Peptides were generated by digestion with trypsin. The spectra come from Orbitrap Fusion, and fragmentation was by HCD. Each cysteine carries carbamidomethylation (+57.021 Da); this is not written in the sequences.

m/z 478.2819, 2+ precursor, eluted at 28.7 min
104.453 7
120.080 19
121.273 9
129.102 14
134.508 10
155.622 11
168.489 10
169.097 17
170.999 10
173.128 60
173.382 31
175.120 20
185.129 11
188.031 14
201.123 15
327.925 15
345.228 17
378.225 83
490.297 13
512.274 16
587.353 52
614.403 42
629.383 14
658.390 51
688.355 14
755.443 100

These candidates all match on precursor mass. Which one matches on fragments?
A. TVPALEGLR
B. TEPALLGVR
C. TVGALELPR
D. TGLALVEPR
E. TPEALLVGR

Which one? A, TVPALEGLR.

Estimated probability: 99%
Fragment assignments:
  175.12 y1+
  345.23 y3+
  587.35 y5+
  658.39 y6+
  755.44 y7+
  378.23 y7++
  201.12 b2+
  173.13 a2+
  169.10 int PA
  185.13 int AL